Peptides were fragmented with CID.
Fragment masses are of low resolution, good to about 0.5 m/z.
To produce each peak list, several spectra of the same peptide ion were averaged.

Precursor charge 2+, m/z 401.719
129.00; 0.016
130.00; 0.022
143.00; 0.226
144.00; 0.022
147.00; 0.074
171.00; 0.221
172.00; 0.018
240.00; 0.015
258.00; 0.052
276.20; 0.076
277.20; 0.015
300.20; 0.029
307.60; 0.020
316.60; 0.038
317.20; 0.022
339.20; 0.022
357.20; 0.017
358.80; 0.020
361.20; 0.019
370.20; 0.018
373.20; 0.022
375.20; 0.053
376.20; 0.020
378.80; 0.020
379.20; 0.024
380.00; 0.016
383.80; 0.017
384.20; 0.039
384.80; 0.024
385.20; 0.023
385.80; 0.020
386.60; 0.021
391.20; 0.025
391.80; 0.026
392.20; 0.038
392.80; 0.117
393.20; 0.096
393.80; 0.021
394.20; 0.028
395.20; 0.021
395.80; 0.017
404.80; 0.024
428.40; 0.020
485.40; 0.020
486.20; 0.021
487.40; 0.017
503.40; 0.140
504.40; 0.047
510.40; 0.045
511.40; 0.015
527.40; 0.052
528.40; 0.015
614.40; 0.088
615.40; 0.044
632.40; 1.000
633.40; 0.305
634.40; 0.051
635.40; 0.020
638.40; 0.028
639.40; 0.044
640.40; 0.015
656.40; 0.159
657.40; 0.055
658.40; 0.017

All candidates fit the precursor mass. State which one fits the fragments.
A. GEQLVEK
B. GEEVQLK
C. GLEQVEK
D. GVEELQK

Pick C, GLEQVEK.

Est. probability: 99%
Assignments:
ion	m/z
y2	276.20
y3	375.20
y4	503.40
y5	632.40
b2	171.00
b3	300.20
b4	428.40
b5	527.40
b6	656.40
y4-H2O	485.40
y5-H2O	614.40
b6-H2O	638.40
b6-NH3	639.40
a2	143.00
prec-H2O++	392.80
y4 isotope	504.40
b5 isotope	528.40
y5 isotope	633.40
b6-NH3 isotope	640.40
b6 isotope	657.40